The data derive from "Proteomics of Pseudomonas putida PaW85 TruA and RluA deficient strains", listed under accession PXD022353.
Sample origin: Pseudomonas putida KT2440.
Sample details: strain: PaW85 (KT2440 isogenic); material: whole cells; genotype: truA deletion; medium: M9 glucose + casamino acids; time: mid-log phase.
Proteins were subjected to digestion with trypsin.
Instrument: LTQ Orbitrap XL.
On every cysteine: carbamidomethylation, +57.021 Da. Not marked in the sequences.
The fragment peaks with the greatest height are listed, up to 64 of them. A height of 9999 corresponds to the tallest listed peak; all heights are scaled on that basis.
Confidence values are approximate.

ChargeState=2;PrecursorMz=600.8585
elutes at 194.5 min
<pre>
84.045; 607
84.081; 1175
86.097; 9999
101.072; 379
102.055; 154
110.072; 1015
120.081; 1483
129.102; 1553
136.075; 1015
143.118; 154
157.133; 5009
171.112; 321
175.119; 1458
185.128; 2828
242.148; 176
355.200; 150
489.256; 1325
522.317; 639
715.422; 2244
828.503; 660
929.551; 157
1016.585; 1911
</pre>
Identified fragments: 175.119 y(1); 489.256 y(3); 715.422 y(5); 828.503 y(6); 929.551 y(7); 1016.585 y(8); 185.128 b(2); 355.200 b(4)-H2O; 157.133 a(2); 84.045 imm Q-NH3; 86.097 imm L/I; 101.072 imm Q
Peptide call: ALSTLLLWQR
Match confidence: tentative, 50%
Not ruled out: AISTLLLWQR [tentative, 50%]
Observed mass: 1199.702 Da